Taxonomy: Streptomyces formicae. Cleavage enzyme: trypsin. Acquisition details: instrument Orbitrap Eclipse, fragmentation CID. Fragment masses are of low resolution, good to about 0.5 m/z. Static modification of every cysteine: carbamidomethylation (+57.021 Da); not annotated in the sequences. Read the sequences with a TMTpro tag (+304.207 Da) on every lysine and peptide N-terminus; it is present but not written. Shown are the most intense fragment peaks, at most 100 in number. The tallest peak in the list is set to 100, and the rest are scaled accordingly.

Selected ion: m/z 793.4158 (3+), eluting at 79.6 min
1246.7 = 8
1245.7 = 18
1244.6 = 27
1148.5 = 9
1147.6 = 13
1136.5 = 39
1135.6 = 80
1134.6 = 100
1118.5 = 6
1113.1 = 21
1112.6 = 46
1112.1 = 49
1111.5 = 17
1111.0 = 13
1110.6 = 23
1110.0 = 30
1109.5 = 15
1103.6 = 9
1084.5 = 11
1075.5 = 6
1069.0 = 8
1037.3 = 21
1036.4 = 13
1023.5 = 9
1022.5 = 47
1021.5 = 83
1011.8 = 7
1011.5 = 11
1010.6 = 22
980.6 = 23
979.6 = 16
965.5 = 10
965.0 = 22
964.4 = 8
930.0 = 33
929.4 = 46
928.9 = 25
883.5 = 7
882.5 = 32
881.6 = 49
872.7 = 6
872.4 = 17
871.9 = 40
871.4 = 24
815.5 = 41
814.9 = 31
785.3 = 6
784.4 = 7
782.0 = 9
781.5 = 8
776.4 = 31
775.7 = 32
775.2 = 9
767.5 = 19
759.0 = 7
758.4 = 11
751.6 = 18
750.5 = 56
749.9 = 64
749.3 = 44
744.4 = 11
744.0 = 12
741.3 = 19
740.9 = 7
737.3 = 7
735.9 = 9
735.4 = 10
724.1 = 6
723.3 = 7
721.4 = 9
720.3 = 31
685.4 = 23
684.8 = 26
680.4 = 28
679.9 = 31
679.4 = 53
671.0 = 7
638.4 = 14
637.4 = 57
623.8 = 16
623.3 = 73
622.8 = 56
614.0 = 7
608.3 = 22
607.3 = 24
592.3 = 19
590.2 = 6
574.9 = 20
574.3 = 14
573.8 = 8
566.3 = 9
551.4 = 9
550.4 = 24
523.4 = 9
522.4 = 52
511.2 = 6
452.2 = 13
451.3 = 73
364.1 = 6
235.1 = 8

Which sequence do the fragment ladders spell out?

The precursor m/z of 793.4158 at charge 3+ translates to a neutral mass of 2377.226 Da.

Starting from water plus a proton (19.018), the y series reads from the C-terminus:
y1 451.3: +432.3 = K(+304.21)
y2 522.4: +71.1 = A
y3 637.4: +115.0 = D
y4 750.5: +113.1 = L/I
y5 881.6: +131.1 = M
y6 1010.6: +129.0 = E
y7 1147.6: +137.0 = H
y8 1244.6: +97.0 = P
From the final y ion to the full peptide (MH+): 1133.6 = a gap of unknown composition

b-ion ladder, read starting at the N-terminus, from a single proton (1.007):
b? 592.3: +591.3 = maybe M + R, or T + W, after taking off the terminal +304.21; order not shown
b? 720.3: +128.0 = Q
b? 1021.5: +301.2 = maybe D + W; order not shown
b? 1134.6: +113.1 = L/I

Reading, N- to C-terminus: [gap 591.3]Q[gap 301.2]LPHEMLDAK (unresolved stretches are given as masses). L is written for L/I.

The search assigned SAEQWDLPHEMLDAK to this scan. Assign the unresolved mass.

591.3: (+304.21)-SAE, 591.319 by calculation
301.2: WD, 301.106 by calculation
Calculated mass 2377.223 Da; observed 2377.226 Da.

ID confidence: 99%
Assigned peaks: b7+ (1134.6); b6+ (1021.5); b7+ M+1 (1135.6); y1+ (451.3); y8++ (623.3); y3+ (637.4); y4+ (750.5); y9++ (679.4); y2+ (522.4); y5+ (881.6); b6+ M+1 (1022.5); b13++ (929.4); b10++ (749.3); b12++ (871.9); y5+ M+1 (882.5); b11++ (814.9); b4+ (720.3); y8+ (1244.6); b9++ (684.8); b14++ (965.0); y6+ (1010.6); b3+ (592.3); y4+ M+1 (751.6); y8+ M+1 (1245.7); y3+ M+1 (638.4); y7++ or b3-H2O+ (574.3); y1+ M+1 (452.2); y7+ (1147.6); y6+ M+1 (1011.5); b4+ M+1 (721.4); y7+ M+1 (1148.5); y2+ M+1 (523.4); y8-H2O++ (614.0); b6++ (511.2)